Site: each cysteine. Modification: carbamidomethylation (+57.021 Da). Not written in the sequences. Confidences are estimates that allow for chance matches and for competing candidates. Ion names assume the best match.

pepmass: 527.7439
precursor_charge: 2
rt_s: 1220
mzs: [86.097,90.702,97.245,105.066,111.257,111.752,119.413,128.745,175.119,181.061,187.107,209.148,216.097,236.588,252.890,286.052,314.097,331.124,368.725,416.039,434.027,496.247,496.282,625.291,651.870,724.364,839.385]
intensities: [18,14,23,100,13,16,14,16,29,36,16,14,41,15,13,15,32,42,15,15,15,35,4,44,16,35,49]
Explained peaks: y1 +R at 175.119 | y4 +FSS at 496.247 | y5 +E at 625.291 | y6 +V at 724.364 | y7 +D at 839.385 | b2 +SQ at 216.097 | b3 +D at 331.124 | b3-NH3 at 314.097
Candidate sequences:
- SQDVEFSSR (almost certain)
Modifications: none; Formula: C43H67N13O18; Calculated mass: 1053.4727 Da; Error: +0.5 ppm; Matched intensity: 44%; Backbone bonds with an ion: 5 of 8; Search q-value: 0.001; Source protein: Dentin matrix acidic phosphoprotein 1 (Dmp1, P98193); Observed mass: 1053.473 Da; Order not shown by the fragments: S1-Q2, F6-S8

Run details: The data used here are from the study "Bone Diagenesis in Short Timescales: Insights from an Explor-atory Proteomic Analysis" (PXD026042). The sample was prepared from Rattus rattus. Bone decalcified in 10% formic acid; the insoluble pellet was extracted with guanidine hydrochloride, buffer-exchanged, reduced, alkylated, trypsin-digested and C18-desalted; nanoLC-MS/MS on a Q Exactive Plus with a top-10 DDA method. Sample conditions: material: limb bone; extract: acid-insoluble guanidine hydrochloride extract. Enzyme: trypsin.